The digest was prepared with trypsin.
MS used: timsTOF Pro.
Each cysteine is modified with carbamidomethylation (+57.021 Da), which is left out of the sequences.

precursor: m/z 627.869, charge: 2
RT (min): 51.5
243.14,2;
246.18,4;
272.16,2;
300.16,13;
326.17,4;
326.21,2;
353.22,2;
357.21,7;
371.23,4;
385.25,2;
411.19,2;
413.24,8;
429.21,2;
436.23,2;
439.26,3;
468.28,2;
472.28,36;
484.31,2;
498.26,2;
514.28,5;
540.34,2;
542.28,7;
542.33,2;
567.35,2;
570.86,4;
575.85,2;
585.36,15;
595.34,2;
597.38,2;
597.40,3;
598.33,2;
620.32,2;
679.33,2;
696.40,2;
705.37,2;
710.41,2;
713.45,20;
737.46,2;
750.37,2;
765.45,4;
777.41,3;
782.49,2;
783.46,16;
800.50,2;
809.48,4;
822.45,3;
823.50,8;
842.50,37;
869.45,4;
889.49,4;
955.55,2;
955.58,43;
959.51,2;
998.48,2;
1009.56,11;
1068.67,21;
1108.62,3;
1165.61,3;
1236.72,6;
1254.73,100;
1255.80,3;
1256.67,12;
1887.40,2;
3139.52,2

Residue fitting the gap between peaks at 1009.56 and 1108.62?
Spacing 99.06 -> valine (V), residue mass 99.07.

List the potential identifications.
DALLEKLPEVK
Chance of being right: 0.99

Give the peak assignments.
246.18 y2; 472.28 y4; 585.36 y5; 713.45 y6; 842.50 y7; 955.58 y8; 1068.67 y9; 300.16 b3; 413.24 b4; 542.28 b5; 783.46 b7; 1009.56 b9; 1108.62 b10; 357.21 y3-H2O; 567.35 y5-H2O; 765.45 b7-H2O; 272.16 a3; 385.25 a4; 1254.73 precursor; 326.17 int(PEV); 353.22 int(LEK-H2O); 371.23 int(LEK); 439.26 int(LPEV); 484.31 int(LLEK)

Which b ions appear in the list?
b3, b4, b5, b7, b9 and b10.